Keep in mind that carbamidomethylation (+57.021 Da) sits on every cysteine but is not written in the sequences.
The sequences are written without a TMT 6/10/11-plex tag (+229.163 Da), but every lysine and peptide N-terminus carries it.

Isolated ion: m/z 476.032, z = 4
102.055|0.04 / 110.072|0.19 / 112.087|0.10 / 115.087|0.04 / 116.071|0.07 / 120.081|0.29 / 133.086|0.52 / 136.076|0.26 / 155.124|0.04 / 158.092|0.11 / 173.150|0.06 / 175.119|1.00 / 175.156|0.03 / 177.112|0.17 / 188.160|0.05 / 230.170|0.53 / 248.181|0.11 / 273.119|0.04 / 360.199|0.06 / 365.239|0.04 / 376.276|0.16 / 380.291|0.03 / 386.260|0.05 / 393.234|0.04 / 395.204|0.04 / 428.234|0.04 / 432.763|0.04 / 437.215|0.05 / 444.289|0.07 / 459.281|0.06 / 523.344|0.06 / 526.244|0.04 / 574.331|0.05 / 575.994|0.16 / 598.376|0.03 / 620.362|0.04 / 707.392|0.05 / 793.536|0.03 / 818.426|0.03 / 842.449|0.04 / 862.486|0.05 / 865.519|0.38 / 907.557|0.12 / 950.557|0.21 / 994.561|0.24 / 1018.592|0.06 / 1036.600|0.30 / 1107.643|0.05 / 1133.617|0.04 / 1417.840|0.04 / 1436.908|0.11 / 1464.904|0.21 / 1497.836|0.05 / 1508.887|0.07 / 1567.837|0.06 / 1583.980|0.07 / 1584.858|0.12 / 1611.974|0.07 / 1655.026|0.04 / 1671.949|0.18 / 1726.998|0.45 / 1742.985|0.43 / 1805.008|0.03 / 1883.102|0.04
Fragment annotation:
y1	175.119
y3	437.215
y5	907.557
y6	1036.600
y8	1508.887
b1	393.234
b3	865.519
b4	994.561
b5	1107.643
b6	1464.904
b7	1611.974
b8	1726.998
y1-NH3	158.092
y2-NH3	273.119
y6-H2O	1018.592
y7-H2O	1133.617
a1	365.239
a6	1436.908
a7	1583.980
KFD internal	620.362
imm E	102.055
imm R-NH3	112.087
imm F	120.081
imm Y	136.076
whole tag	230.170
Candidate: YKDEIKFDR [99%]
Modified residues: only the fixed ones
Formula: C79[13C]12H144N17[15N]3O23
Monoisotopic mass: 1900.1027 Da
Share of listed intensity explained: 57%
Bond coverage: 7 of 8
Measured neutral mass: 1900.099 Da

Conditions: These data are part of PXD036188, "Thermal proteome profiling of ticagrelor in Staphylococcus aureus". Organism(s): Staphylococcus aureus. Experimental condition: tmt mix: ticagrelor doses and temperatures (2D thermal proteome profiling). Enzymatic digestion was performed using trypsin. Spectrometer: Q Exactive.